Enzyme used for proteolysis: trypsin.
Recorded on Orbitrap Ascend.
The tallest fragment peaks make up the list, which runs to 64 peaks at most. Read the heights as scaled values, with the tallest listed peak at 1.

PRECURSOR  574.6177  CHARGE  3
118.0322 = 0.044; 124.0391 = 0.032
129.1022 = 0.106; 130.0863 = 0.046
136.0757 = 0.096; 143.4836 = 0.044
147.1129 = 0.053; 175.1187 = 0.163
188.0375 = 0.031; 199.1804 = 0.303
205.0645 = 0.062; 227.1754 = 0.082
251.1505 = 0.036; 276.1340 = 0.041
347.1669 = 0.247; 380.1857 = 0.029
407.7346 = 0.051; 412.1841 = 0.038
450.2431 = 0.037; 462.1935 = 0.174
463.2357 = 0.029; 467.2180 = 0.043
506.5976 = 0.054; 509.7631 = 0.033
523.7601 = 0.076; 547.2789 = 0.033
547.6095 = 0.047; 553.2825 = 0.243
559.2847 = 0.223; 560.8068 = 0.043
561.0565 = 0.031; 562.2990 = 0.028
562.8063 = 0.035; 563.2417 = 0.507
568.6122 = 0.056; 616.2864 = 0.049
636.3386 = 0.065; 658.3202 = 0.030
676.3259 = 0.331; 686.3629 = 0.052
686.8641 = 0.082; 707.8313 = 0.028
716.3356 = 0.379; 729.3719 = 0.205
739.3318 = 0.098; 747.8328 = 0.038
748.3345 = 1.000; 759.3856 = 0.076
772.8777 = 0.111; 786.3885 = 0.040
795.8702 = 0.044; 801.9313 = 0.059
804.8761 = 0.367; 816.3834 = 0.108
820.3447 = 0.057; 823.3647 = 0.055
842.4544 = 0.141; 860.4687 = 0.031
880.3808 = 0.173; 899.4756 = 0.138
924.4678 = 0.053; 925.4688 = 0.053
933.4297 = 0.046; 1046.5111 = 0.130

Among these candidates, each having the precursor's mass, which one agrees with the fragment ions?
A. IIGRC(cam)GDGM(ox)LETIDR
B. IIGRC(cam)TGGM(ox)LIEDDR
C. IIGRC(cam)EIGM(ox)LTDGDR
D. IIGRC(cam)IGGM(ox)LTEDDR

IIGRC(cam)EIGM(ox)LTDGDR, option C.

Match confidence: 99%
Explained peaks:
- 175.1187: y1
- 199.1804: a2
- 205.0645: int. GM(ox)
- 227.1754: b2
- 347.1669: y3
- 380.1857: y7-CH4SO++
- 412.1841: y7++
- 450.2431: b8++
- 462.1935: y4
- 523.7601: b9++
- 553.2825: prec-CH4SO+++
- 563.2417: y5
- 568.6122: prec-H2O+++
- 658.3202: y6-H2O
- 676.3259: y6
- 716.3356: y13-CH4SO++
- 729.3719: b6
- 739.3318: y13-H2O++
- 748.3345: y13++
- 772.8777: y14-CH4SO++
- 795.8702: y14-H2O++
- 804.8761: y14++
- 816.3834: y8-CH4SO
- 823.3647: y7
- 842.4544: b7
- 880.3808: y8
- 899.4756: b8
- 1046.5111: b9